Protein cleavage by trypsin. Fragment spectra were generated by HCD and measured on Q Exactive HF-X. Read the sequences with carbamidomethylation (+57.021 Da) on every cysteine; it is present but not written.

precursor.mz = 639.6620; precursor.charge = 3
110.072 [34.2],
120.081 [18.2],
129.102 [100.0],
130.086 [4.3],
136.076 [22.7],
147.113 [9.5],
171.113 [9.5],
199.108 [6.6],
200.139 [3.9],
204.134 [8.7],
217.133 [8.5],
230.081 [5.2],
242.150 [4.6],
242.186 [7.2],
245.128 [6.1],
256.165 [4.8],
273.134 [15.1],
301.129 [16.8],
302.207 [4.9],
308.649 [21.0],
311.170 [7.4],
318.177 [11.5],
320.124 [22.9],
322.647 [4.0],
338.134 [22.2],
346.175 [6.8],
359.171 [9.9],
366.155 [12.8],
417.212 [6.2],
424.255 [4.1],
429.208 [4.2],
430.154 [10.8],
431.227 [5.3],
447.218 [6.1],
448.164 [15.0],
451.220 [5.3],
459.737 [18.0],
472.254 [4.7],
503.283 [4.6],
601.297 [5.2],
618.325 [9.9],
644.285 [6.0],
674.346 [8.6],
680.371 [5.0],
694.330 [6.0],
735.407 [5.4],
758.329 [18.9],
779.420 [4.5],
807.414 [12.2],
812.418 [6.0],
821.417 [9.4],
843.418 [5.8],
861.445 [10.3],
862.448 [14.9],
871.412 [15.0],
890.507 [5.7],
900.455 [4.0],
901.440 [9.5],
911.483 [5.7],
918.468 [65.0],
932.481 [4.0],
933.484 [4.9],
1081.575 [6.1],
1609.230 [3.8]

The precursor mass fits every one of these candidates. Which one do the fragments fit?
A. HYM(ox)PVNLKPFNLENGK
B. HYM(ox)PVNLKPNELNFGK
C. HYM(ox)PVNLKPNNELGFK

Answer: A
How many b and y ions match? 15 for A, 12 for B and 11 for C.

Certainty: very strong, 99%
Peak labels: 110.072 is imm. H; 120.081 is imm. F; 129.102 is y1-H2O; 130.086 is y1-NH3; 136.076 is imm. Y; 147.113 is y1; 204.134 is y2; 217.133 is int(PF-CO); 242.186 is int(LK); 245.128 is int(PF); 273.134 is a2; 301.129 is b2; 311.170 is int(PVN); 318.177 is y3; 322.647 is b5(2+); 359.171 is int(PFN); 424.255 is int(PVNL); 429.208 is y4-H2O; 430.154 is b3-H2O; 447.218 is y4; 448.164 is b3; 451.220 is y8-NH3(2+); 459.737 is y8(2+); 472.254 is int(PFNL); 601.297 is int(PFNLE); 618.325 is p-CH4SO(3+); 644.285 is b5; 674.346 is y6; 694.330 is b6-CH4SO; 735.407 is y13(2+); 758.329 is b6; 807.414 is b7-CH4SO; 821.417 is y7; 843.418 is a7; 871.412 is b7; 900.455 is y8-H2O; 901.440 is y8-NH3; 918.468 is y8
Apparently also in the isolation window: TPFAPNFPASTK (2+), giving 199.108 is b2; 346.175 is b3; 417.212 is b4; 503.283 is y5; 861.445 is y8; 932.481 is y9